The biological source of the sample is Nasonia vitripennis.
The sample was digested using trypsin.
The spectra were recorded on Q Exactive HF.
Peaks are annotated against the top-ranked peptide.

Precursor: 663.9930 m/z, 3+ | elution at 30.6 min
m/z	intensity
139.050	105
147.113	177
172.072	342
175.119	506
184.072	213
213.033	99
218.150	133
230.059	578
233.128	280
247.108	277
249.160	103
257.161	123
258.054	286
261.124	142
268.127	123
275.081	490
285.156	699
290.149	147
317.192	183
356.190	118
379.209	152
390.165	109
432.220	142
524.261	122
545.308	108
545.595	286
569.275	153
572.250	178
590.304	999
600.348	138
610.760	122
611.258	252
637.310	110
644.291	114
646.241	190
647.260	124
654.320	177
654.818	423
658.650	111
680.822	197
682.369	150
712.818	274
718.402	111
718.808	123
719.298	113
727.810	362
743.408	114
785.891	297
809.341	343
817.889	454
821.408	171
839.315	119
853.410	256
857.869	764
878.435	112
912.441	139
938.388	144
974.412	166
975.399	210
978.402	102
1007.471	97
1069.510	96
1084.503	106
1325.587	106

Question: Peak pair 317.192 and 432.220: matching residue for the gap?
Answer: Observed 115.028, residue mass 115.027, matched to aspartate (D).

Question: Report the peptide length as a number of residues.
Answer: 19 residues long.

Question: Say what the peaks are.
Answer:
| m/z | ion |
|---|---|
| 175.119 | y1 +R |
| 317.192 | y3 +AA |
| 432.220 | y4 +D |
| 545.308 | y5 +I |
| 682.369 | y6 +H |
| 1069.510 | y10 |
| 644.291 | y12²⁺ +M[Oxidation]A |
| 712.818 | y13²⁺ +H |
| 817.889 | y15²⁺ +PL |
| 853.410 | y16²⁺ +A |
| 569.275 | y16³⁺ |
| 172.072 | b2 +NG |
| 285.156 | b3 +L |
| 356.190 | b4 +A |
| 680.822 | y13-CH4SO²⁺ |
| 785.891 | y15-CH4SO²⁺ |
| 821.408 | y16-CH4SO²⁺ |
| 268.127 | b3-NH3 |
| 257.161 | a3 |

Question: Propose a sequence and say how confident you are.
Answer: {"NGLAPLHM[Oxidation]ASQGDHIDAAR": "99%"}